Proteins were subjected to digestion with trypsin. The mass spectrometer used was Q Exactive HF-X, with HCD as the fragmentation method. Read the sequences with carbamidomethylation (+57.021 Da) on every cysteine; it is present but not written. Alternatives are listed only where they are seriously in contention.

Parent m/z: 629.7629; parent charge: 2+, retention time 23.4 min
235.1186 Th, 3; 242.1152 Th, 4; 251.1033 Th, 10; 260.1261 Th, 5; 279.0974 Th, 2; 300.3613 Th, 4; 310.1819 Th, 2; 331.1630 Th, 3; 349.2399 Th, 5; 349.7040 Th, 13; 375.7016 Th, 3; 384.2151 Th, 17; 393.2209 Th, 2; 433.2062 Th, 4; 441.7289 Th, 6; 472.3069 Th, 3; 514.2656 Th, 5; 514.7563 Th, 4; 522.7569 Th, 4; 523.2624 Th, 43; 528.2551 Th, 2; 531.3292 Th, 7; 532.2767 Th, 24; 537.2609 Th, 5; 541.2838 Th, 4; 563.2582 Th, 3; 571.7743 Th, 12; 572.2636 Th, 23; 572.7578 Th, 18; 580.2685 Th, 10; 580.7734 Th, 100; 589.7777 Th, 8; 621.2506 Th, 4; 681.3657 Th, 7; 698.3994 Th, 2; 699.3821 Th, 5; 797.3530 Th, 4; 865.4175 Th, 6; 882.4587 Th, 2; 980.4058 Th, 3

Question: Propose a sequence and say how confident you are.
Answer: DYDS[+79.9663]PER[+6.0201]ER[+6.0201]
Estimated probability: 0.99

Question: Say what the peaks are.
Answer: a2 at 251.1033, b2 at 279.0974, y2 at 310.1819, y5(2+) at 349.7040, y6-H3PO4(2+) at 384.2151, y6(2+) at 433.2062, y7-H3PO4(2+) at 441.7289, y3 at 472.3069, y8-H3PO4(2+) at 523.2624, p-H3PO4(2+) at 580.7734, p-NH3(2+) at 621.2506, y5-NH3 at 681.3657, y5 at 698.3994, y7-H3PO4 at 882.4587

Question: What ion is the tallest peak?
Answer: Assignment for m/z 580.7734: p-H3PO4(2+), i.e. the whole peptide after loss of phosphoric acid.

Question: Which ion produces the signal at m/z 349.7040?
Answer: Assignment for m/z 349.7040: y5(2+), i.e. the last 5 residues (PERER), charge 2+.

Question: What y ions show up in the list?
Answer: y2, y3, y5 and y6.

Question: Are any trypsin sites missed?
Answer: Count: 0.